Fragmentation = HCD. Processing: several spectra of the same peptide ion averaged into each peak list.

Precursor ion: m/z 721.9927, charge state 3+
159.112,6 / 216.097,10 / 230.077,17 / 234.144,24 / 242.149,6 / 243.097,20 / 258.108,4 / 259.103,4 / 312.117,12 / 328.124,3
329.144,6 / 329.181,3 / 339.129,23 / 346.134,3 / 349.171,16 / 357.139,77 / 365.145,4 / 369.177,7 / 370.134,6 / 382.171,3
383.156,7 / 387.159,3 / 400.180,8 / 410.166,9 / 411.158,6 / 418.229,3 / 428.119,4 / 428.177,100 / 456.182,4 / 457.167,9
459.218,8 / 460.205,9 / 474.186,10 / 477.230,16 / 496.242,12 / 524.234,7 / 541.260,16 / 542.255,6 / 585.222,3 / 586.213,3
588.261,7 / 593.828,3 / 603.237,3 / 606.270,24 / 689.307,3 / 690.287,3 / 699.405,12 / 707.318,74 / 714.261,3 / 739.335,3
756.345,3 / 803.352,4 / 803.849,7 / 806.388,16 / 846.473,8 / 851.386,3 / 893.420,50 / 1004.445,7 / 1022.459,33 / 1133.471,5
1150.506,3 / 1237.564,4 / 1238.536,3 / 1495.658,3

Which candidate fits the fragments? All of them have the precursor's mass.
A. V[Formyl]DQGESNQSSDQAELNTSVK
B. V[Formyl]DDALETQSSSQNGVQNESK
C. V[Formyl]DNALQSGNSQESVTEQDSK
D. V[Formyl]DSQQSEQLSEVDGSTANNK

C, peptide V[Formyl]DNALQSGNSQESVTEQDSK. Counting the matched b and y ions gives 2 for A, 4 for B, 16 for C and 2 for D.

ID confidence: 99%
Ion assignments:
- 428.177: b4
- 357.139: b3
- 707.318: y6
- 893.420: y8
- 1022.459: y9
- 606.270: y5
- 234.144: y2
- 339.129: b3-H2O
- 243.097: b2
- 230.077: int DN
- 541.260: b5
- 477.230: y4
- 349.171: y3
- 806.388: y7
- 474.186: int TEQD
- 216.097: int QS
- 410.166: b4-H2O
- 460.205: y4-NH3
- 400.180: a4
- 459.218: y4-H2O
- 1004.445: y9-H2O
- 588.261: y5-H2O
- 524.234: b5-NH3
- 803.849: y15-NH3++
- 329.144: a3
- 242.149: int LQ
- 542.255: b5 isotope
- 1237.564: y11
- 258.108: int QE
- 259.103: int SGN
- 803.352: y15-H2O++
- 329.181: int LQS
- 756.345: b7
- 1495.658: y14
- 346.134: int SGNS
- 1150.506: y10
- 690.287: y6-NH3
- 689.307: y6-H2O
- 387.159: int QSGN